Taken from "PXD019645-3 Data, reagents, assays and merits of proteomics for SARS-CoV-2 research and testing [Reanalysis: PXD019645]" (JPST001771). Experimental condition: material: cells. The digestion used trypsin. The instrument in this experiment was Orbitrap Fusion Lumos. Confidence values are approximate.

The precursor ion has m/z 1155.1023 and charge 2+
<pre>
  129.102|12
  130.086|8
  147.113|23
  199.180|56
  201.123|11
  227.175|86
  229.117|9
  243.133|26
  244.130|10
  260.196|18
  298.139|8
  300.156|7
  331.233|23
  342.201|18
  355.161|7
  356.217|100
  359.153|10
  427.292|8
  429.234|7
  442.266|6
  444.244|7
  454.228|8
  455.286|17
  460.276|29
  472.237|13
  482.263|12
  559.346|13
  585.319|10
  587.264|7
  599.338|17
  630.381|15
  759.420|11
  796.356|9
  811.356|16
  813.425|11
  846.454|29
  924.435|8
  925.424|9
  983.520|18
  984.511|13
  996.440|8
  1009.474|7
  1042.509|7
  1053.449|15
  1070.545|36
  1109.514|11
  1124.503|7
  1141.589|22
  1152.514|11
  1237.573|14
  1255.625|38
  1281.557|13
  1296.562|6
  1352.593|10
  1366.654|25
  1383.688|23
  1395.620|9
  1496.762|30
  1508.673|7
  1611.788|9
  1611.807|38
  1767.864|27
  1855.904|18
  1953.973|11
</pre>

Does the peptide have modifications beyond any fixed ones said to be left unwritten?
No, there is none to report.

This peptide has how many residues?
It contains 22 residues.

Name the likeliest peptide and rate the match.
ILEVSGVDLQNASHSEAVEAIK (confident, 99%)

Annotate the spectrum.
129.10 y1-18; 130.09 y1-17; 147.11 y1; 199.18 a2; 201.12 internal-EV-28; 227.18 b2; 229.12 internal-EV; 243.13 internal-LE; 244.13 internal-VSG; 260.20 y2; 300.16 internal-EAV; 331.23 y3; 342.20 internal-LEV; 356.22 b3; 359.15 internal-SGVD; 427.29 a4; 429.23 internal-LEVS; 442.27 y4-18; 455.29 b4; 460.28 y4; 559.35 y5; 599.34 b6; 630.38 y6; 759.42 y7; 813.43 b8; 846.45 y8; 983.52 y9; 1070.55 y10; 1141.59 y11; 1255.63 y12; 1366.65 y13-17; 1383.69 y13; 1496.76 y14; 1611.79 y15; 1953.97 y19

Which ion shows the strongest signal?
Peak at m/z 356.217, assigned b3: the first 3 residues (ILE), charge 1+.

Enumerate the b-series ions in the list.
b2, b3, b4, b6 and b8.

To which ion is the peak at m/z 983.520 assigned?
It is y9 at m/z 983.520: the last 9 residues (HSEAVEAIK), charge 1+.